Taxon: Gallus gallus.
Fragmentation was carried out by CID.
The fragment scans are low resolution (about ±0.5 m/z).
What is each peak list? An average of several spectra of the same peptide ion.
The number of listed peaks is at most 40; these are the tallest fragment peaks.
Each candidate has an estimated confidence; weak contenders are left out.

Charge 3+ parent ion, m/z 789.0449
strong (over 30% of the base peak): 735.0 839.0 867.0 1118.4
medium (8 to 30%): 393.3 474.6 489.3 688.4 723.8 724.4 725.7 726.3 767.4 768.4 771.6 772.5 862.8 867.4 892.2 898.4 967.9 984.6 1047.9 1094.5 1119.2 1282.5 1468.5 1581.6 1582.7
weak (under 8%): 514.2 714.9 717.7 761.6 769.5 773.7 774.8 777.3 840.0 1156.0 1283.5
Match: MPAAAGDGLLSEPPGVAGGGGGGGGEAR
Confidence: fairly high
PTMs: none; Calculated mass: 2364.1128 Da; Intensity explained: 39%; Order not fixed by the main ion series: M1-L9, E12-G23, G25-R28
Explained peaks:
- 489.3: y_5
- 723.8: b_16-H2O++ or b_16-NH3++
- 735.0: y_18++
- 839.0: y_20-H2O++
- 867.4: y_21-H2O++
- 967.9: b_24++
- 984.6: b_11
- 1468.5: y_18
- 1581.6: y_19
- 1582.7: y_19 13C